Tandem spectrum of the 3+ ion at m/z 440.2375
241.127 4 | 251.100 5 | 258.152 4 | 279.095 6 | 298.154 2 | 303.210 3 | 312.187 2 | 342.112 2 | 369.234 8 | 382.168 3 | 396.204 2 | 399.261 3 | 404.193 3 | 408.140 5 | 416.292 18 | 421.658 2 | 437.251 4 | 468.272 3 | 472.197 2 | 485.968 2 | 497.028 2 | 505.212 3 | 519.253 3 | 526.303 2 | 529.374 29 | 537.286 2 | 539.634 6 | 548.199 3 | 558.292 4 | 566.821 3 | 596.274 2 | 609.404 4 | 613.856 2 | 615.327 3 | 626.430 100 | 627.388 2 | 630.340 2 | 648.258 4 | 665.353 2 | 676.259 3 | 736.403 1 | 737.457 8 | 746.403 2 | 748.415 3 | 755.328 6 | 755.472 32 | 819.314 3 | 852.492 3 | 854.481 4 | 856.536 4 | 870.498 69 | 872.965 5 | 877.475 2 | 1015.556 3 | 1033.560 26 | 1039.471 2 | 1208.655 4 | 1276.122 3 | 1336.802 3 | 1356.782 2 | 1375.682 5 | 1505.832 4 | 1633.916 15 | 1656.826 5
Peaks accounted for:
303.210,y2
416.292,y3
529.374,y4
626.430,y5
755.472,y6
870.498,y7
1033.560,y8
566.821,y9^2
399.261,y3-17
609.404,y5-17
737.457,y6-18
369.234,y6-18^2
852.492,y7-18
1015.556,y8-18
251.100,internal-YD-28
279.095,internal-YD
408.140,internal-YDE
Best match: WVYDEPLLKR
Chance of being right: 99%
PTMs: none; Calculated mass: 1317.7081 Da; Precursor error: -13.2 ppm; Explained intensity: 68%; Cleavages seen: 8 of 9; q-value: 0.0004; Observed mass: 1317.691 Da; Order taken from the database: K9-R10

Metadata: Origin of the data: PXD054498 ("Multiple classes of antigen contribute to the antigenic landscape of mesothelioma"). Species: Homo sapiens. Recorded for this sample: material: pleural effusion cells; clinical group: epithelioid malignant pleural mesothelioma; extract: HLA class I peptides (W6/32 immunoprecipitation). No protease was added before measurement. Instrument of acquisition: Bruker Daltonics timsTOF series.